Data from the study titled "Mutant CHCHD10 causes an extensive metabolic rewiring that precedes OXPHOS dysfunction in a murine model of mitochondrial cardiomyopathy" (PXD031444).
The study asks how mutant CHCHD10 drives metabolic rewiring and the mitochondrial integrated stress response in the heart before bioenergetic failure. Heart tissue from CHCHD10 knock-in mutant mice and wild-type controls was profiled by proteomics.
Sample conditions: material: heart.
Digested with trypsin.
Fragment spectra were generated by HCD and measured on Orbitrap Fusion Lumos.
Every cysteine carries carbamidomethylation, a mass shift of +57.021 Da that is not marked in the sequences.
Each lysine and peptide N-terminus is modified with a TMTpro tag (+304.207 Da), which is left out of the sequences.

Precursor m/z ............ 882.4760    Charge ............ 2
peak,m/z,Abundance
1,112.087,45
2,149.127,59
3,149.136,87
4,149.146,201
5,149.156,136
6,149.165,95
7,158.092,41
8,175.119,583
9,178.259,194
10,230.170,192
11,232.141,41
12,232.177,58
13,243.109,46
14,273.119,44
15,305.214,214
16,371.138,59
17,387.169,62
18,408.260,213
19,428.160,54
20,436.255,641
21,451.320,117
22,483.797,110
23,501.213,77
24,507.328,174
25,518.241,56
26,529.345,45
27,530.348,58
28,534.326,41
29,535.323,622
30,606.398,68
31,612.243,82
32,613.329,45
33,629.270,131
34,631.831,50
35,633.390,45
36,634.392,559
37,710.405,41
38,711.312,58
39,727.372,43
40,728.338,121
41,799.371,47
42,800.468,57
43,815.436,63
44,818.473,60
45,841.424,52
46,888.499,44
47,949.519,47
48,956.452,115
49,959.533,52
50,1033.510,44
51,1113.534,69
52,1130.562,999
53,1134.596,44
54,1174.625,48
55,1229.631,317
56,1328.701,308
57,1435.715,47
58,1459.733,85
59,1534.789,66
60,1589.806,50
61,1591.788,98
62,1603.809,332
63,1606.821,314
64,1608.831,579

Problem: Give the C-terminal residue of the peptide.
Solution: That is arginine (R).

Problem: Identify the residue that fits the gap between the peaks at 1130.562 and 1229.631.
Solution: The step is 99.069; valine (V) has residue mass 99.068 and matches it.

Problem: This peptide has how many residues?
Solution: Number of residues: 13.

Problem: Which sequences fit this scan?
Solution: MVVPSMANQVIDR
Conf.: 0.99

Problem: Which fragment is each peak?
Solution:
175.12  y1
815.44  y7
1033.51  y9
1130.56  y10
1229.63  y11
1328.70  y12
436.26  b1
535.32  b2
634.39  b3
818.47  b5
949.52  b6
1134.60  b8
158.09  y1-NH3
273.12  y2-NH3
613.33  y5-NH3
727.37  y6-NH3
1113.53  y10-NH3
800.47  b5-H2O
408.26  a1
507.33  a2
606.40  a3
243.11  int(NQ)
387.17  int(PSMA)
501.21  int(PSMAN)
629.27  int(PSMANQ)
112.09  immonium R-NH3
305.21  cleaved tag

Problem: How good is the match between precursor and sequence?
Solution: Theory gives m/z 882.4770; the error is then -1.1 ppm.

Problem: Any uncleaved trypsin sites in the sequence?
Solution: It has none.